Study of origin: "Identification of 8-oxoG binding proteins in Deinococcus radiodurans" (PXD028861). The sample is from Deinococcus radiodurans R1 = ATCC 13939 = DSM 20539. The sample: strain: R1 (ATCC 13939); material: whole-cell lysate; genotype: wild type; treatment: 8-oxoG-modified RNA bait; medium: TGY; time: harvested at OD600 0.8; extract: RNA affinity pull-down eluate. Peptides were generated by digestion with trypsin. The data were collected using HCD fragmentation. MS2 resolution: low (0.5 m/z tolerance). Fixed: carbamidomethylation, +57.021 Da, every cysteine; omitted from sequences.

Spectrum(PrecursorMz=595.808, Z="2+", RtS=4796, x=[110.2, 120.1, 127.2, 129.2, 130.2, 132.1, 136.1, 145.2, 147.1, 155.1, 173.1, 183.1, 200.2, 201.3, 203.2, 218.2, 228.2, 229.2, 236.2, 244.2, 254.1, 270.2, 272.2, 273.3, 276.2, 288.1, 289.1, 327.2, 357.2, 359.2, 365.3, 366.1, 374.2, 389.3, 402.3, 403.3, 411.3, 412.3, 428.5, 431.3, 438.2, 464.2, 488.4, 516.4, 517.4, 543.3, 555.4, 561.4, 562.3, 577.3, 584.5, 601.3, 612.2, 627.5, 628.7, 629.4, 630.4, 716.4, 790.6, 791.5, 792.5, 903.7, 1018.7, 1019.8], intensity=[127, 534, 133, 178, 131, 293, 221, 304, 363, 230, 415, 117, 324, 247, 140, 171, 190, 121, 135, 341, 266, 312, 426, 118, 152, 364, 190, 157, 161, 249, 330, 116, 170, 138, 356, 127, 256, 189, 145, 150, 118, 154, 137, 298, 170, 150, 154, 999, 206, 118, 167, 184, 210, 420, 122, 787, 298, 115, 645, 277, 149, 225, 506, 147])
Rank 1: ATDLYYVFAK
Posterior probability: 99%
Modified residues: none
Elemental formula: C58H83N11O16
Monoisotopic mass: 1189.6019 Da
Protein: Protein translocase subunit SecA (secA, Q9RWU0)
Protein positions: 233-242
Neutral mass: 1189.601 Da
Residues the ladder does not order: A1-T2
Fragment ions:
120.1 immonium F
129.2 y1-18
136.1 immonium Y
145.2 a2
147.1 y1
155.1 b2-18
173.1 b2
200.2 y2-18
218.2 y2
270.2 b3-18
288.1 b3
365.3 y3
464.2 y4
627.5 y5
628.7 y5 isotope
790.6 y6
791.5 y6 isotope
903.7 y7
1018.7 y8
1019.8 y8 isotope